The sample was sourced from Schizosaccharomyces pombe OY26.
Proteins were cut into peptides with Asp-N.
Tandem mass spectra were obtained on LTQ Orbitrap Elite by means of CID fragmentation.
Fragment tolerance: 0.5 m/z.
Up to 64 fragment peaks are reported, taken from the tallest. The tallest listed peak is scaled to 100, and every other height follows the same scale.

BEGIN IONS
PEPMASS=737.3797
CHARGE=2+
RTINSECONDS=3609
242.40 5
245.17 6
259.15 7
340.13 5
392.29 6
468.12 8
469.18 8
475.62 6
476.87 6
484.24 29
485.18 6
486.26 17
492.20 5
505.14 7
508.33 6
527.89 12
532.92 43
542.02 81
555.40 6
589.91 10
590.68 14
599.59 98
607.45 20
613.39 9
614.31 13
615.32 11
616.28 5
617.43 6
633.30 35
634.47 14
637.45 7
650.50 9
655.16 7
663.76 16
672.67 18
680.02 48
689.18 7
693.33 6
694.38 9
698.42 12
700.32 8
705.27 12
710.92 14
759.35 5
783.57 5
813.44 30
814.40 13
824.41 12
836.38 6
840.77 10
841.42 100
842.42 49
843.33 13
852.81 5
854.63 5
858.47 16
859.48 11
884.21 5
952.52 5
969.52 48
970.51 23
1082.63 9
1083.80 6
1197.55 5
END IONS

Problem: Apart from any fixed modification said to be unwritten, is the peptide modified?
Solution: No, none to report.

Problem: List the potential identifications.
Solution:
1. DRITQNIKIDEE (99%)

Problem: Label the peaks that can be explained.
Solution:
* 841.42 = b_7
* 599.59 = b_10++
* 542.02 = b_9++
* 842.42 = b_7 iso1
* 680.02 = y_11++
* 969.52 = b_8
* 633.30 = y_5
* 486.26 = b_4
* 634.47 = y_5 iso1
* 614.31 = b_5
* 824.41 = b_7-NH3
* 1082.63 = b_9
* 700.32 = a_6
* 469.18 = b_4-NH3
* 468.12 = b_4-H2O
* 259.15 = y_2-H2O
* 505.14 = y_4
* 1083.80 = b_9 iso1
* 1197.55 = b_10
* 952.52 = b_8-NH3

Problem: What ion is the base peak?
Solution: Ion: b_7. m/z: 841.42. Corresponds to the first 7 residues (DRITQNI), charge 1+.